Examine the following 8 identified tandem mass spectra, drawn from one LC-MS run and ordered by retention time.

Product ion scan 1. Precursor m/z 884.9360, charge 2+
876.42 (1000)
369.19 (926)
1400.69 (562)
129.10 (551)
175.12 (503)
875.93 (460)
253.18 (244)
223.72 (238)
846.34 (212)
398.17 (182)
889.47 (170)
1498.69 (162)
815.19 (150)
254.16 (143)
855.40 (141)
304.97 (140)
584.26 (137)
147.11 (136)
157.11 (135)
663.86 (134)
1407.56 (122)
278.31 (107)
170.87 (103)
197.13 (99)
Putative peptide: RPDSTWHSAEVIQSR [90%]
PTMs: none; Precursor mass error: -4.4 ppm; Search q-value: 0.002; Taxon: Mus musculus; Measured neutral mass: 1767.857 Da
Peak labels: y1-H2O = 157.11 | y1 = 175.12 | b2 = 254.16 | b3 = 369.19 | b10²⁺ = 584.26 | parent-H2O²⁺ = 875.93 | parent-NH3²⁺ = 876.42 | y8 = 889.47 | y12 = 1400.69 | y13-NH3 = 1498.69

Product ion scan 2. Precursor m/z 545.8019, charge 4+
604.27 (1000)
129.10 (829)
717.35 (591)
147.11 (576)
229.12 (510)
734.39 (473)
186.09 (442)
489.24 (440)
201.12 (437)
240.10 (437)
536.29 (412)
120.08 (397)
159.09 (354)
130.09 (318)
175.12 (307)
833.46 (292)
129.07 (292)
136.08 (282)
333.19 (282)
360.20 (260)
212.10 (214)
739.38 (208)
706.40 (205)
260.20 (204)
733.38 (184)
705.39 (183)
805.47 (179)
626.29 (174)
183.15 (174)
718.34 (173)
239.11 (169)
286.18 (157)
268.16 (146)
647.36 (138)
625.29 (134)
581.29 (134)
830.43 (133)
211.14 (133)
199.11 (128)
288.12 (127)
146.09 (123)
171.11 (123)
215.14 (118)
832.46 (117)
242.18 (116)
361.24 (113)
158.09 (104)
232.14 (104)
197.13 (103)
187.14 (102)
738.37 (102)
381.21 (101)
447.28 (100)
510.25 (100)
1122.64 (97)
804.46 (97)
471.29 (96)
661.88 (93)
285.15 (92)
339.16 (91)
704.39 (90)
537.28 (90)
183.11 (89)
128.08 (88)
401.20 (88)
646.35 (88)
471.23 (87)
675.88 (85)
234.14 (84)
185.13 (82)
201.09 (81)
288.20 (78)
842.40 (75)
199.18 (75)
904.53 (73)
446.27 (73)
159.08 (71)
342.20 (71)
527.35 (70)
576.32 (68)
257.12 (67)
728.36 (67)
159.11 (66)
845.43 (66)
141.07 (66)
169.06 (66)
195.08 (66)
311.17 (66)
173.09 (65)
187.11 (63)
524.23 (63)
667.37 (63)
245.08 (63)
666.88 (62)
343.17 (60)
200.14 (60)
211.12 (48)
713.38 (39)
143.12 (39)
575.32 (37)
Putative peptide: VELKDQTKPTPLILDEQGR [99%]
PTMs: none; Precursor mass error: -2.9 ppm; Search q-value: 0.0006; Taxon: Mus musculus; Measured neutral mass: 2179.178 Da
Peak labels: y1-NH3 = 158.09 | y1 = 175.12 | a2 = 201.12 | b2 = 229.12 | y2 = 232.14 | b3 = 342.20 | y3-NH3 = 343.17 | y3 = 360.20 | y4-H2O = 471.23 | y4 = 489.24 | y5 = 604.27 | b12-H2O²⁺ = 666.88 | b12-NH3²⁺ = 667.37 | b12²⁺ = 675.88 | b6 = 713.38 | y6 = 717.35 | y7 = 830.43
Apparently also in the isolation window: QQVSAELWK, 2+, precursor 544.79. Ions: y1 = 147.11 | b2 = 257.12 | y2 = 333.19 | y3 = 446.27 | y4 = 575.32 | y5 = 646.35 | y6 = 733.38 | y7 = 832.46

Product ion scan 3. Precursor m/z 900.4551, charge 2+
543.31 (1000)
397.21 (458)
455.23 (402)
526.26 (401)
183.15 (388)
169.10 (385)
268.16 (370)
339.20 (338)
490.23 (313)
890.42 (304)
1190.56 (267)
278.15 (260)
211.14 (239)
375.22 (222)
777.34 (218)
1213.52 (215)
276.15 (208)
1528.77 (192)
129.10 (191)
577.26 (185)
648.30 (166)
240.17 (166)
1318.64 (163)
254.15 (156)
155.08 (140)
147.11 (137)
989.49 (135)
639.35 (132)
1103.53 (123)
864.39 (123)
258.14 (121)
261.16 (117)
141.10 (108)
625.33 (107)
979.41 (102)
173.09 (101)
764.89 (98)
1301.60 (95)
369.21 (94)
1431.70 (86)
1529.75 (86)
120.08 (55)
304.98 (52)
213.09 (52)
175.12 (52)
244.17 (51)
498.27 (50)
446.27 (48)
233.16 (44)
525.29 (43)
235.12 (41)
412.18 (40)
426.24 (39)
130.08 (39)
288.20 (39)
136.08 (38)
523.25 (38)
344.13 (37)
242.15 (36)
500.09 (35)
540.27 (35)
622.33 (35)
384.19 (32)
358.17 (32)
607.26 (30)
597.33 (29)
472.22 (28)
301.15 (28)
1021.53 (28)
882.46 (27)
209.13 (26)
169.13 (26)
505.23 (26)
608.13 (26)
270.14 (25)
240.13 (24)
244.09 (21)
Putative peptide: ATVPLQSNVIEASPDMK [90%]
PTMs: none; Precursor mass error: -9.9 ppm; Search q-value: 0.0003; Taxon: Mus musculus; Measured neutral mass: 1798.896 Da
Peak labels: y1-H2O = 129.10 | y1-NH3 = 130.08 | y1 = 147.11 | b2-H2O = 155.08 | b2 = 173.09 | a3 = 244.17 | b3-H2O = 254.15 | y2 = 278.15 | internal SNV = 301.15 | internal PLQ = 339.20 | internal PDM = 344.13 | b4 = 369.21 | internal PLQS = 426.24 | y4-H2O = 472.22 | y4 = 490.23 | internal PLQSN = 540.27 | y5 = 577.26 | internal PLQSNV = 639.35 | y6 = 648.30 | y14²⁺ = 764.89 | y7 = 777.34 | y8 = 890.42 | y9 = 989.49 | y10 = 1103.53 | y11 = 1190.56 | y12-NH3 = 1301.60 | y12 = 1318.64 | y13 = 1431.70 | y14 = 1528.77

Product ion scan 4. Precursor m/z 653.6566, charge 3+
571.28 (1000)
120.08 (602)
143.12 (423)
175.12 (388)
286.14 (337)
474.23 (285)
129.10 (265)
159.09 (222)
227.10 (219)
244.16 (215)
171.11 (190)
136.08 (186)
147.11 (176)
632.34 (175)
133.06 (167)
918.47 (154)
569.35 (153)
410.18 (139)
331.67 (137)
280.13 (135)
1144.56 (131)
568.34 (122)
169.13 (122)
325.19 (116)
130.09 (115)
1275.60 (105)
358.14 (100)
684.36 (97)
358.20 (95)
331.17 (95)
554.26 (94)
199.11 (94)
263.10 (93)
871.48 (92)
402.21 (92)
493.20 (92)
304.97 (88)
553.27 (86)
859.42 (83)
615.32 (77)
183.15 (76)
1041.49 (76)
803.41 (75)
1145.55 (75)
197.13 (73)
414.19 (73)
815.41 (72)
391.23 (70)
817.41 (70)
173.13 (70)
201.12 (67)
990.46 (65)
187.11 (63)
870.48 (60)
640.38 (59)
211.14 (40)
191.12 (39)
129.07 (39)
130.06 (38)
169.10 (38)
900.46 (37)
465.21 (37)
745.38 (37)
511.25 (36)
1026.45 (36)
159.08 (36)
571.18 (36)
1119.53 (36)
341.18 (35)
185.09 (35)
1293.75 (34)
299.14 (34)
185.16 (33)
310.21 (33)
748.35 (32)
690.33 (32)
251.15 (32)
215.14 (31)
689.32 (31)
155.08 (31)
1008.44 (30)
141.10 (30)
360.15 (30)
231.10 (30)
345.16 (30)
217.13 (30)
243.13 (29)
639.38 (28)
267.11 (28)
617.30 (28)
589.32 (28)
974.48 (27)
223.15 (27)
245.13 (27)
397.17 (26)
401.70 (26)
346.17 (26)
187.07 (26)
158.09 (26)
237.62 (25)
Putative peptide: GIDPPHSLTPEMIPPSDR [99%]
PTMs: none; Precursor mass error: -4.5 ppm; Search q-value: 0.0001; Taxon: Mus musculus; Measured neutral mass: 1957.948 Da
Peak labels: a2 = 143.12 | y1-NH3 = 158.09 | b2 = 171.11 | y1 = 175.12 | y4²⁺ = 237.62 | b3 = 286.14 | internal PEM = 358.14 | y3-NH3 = 360.15 | internal PPSD = 397.17 | y4 = 474.23 | y5-H2O = 553.27 | y5-NH3 = 554.26 | y5 = 571.28 | b6 = 617.30 | y6 = 684.36 | y7 = 815.41 | b8 = 817.41 | b9-H2O = 900.46 | b9 = 918.47 | y9 = 1041.49 | b11 = 1144.56 | b12 = 1275.60

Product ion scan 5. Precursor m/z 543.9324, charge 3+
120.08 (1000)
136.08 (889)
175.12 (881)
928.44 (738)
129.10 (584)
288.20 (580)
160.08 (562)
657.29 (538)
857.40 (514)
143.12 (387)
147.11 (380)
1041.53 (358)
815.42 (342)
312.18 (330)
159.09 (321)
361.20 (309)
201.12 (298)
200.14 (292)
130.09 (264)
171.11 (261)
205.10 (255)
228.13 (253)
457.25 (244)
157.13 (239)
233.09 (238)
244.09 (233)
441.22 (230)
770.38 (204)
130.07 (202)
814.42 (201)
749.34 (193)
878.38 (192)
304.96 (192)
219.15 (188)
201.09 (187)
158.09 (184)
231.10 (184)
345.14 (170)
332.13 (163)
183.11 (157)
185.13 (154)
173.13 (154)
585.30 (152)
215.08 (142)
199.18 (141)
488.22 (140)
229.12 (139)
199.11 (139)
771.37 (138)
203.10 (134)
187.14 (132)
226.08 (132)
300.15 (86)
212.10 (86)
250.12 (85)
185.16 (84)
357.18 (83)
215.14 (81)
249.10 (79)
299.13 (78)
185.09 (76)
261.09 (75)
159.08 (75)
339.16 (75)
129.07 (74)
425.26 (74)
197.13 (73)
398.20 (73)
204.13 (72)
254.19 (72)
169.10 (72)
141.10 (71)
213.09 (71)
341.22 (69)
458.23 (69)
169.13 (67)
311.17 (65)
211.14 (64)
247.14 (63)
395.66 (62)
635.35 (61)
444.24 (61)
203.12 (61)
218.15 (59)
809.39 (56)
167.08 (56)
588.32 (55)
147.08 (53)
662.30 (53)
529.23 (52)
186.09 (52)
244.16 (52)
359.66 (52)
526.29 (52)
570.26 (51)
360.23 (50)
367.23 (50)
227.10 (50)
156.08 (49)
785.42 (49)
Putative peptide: MTENLLASLSEHER [99%]
PTMs: none; Precursor mass error: -4.6 ppm; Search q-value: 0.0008; Taxon: Mus musculus; Measured neutral mass: 1628.775 Da
Peak labels: y1-NH3 = 158.09 | y1 = 175.12 | a2 = 205.10 | b2-H2O = 215.08 | b2 = 233.09 | internal ENL-H2O = 339.16 | internal NLL = 341.22 | internal TEN = 345.14 | internal ENL = 357.18 | y3 = 441.22 | y4 = 570.26 | y5 = 657.29 | y6 = 770.38 | y7 = 857.40 | y8 = 928.44 | y9 = 1041.53

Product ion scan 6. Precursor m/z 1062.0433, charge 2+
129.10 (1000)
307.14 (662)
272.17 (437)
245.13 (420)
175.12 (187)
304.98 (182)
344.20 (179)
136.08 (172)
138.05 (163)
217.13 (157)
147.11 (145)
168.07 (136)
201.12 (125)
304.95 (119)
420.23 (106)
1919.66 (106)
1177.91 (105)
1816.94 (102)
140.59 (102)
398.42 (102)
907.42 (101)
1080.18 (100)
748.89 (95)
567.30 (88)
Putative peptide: IMVVKDVEREDIEFIC[Carbamidomethyl]K [90%]
PTMs: carbamidomethylation on C16; Precursor mass error: -3.9 ppm; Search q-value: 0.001; Taxon: Mus musculus; Measured neutral mass: 2122.072 Da
Peak labels: y1-H2O = 129.10 | y1 = 147.11 | a2 = 217.13 | b2 = 245.13 | y2 = 307.14 | b3 = 344.20 | y3 = 420.23 | y4 = 567.30 | y7-NH3 = 907.42 | b15 = 1816.94

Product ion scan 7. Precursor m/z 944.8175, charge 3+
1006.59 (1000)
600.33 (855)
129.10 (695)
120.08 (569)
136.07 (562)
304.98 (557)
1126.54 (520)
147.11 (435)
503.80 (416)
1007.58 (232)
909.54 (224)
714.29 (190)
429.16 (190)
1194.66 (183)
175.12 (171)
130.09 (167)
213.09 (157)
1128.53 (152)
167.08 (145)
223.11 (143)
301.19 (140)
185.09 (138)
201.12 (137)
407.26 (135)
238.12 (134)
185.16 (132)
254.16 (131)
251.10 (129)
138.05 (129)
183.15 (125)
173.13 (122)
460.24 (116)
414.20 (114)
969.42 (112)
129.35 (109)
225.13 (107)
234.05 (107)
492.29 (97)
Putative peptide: SPDEPSTPGTVVSSPSISTPPIVPDIQK [90%]
PTMs: none; Precursor mass error: -4.7 ppm; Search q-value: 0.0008; Taxon: Mus musculus; Measured neutral mass: 2831.431 Da
Peak labels: y1-H2O = 129.10 | y1-NH3 = 130.09 | y1 = 147.11 | b2-H2O = 167.08 | internal TV-CO = 173.13 | b2 = 185.09 | internal TV = 201.12 | internal PD = 213.09 | internal PPIV = 407.26 | b4 = 429.16 | y9²⁺ = 503.80 | y5 = 600.33 | b7 = 714.29 | y8 = 909.54 | b10 = 969.42 | y9 = 1006.59 | y11 = 1194.66

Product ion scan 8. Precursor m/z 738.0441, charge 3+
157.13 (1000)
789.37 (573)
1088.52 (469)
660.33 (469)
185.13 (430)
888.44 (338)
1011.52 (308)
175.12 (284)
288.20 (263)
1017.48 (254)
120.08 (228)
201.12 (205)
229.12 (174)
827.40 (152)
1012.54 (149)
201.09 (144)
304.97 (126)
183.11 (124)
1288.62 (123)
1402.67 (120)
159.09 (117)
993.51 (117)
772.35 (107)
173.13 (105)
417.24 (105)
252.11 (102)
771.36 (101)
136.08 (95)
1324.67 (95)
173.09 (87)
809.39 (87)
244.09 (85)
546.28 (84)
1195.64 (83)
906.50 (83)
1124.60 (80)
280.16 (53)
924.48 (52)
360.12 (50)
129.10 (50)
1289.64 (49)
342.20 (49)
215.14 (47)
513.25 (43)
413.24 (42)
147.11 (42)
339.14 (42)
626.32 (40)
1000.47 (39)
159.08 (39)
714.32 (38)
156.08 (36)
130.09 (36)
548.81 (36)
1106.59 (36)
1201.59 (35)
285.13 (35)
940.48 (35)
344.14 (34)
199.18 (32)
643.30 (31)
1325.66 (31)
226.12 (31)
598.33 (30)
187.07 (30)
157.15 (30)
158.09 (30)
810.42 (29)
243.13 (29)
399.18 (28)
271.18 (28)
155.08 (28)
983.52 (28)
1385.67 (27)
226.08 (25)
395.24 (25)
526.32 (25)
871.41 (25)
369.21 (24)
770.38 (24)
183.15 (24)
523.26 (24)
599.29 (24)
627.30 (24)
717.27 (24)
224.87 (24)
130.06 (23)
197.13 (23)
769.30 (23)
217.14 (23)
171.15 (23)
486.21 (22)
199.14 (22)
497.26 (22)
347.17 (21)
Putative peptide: AIIDLFHNSIAEVENEELR [99%]
PTMs: none; Precursor mass error: -3.0 ppm; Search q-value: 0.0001; Taxon: Mus musculus; Measured neutral mass: 2211.110 Da
Peak labels: imm F = 120.08 | a2 = 157.13 | y1-NH3 = 158.09 | internal AE-CO = 173.09 | internal SI-CO = 173.13 | y1 = 175.12 | internal SI-H2O = 183.11 | b2 = 185.13 | internal AE = 201.09 | internal SI = 201.12 | internal EL-CO = 215.14 | internal EN-H2O = 226.08 | internal ID = 229.12 | internal EL = 243.13 | internal EN = 244.09 | internal HN = 252.11 | y2-NH3 = 271.18 | internal FH = 285.13 | y2 = 288.20 | internal HNS = 339.14 | internal IID = 342.20 | internal FHN = 399.18 | b4 = 413.24 | y3 = 417.24 | internal FHNS = 486.21 | b9-H2O²⁺ = 497.26 | b5 = 526.32 | y4 = 546.28 | b11²⁺ = 598.33 | y5-NH3 = 643.30 | y5 = 660.33 | y13²⁺ = 770.38 | y6-H2O = 771.36 | y6-NH3 = 772.35 | y6 = 789.37 | y7-NH3 = 871.41 | y7 = 888.44 | b8 = 924.48 | a9 = 983.52 | b9-H2O = 993.51 | b9 = 1011.52 | y8 = 1017.48 | y9 = 1088.52 | b10-H2O = 1106.59 | b10 = 1124.60 | b11 = 1195.64 | y10 = 1201.59 | y11 = 1288.62 | b12 = 1324.67 | y12-NH3 = 1385.67 | y12 = 1402.67

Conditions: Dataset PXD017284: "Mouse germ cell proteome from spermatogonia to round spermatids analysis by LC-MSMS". Sample species: Mus musculus. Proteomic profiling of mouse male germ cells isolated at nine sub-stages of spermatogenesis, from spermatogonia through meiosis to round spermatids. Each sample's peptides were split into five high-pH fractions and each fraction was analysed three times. The sample: material: male germ cells; fraction: fraction 2. Protein digestion was performed with trypsin. Which instrument and fragmentation? Q Exactive HF and HCD.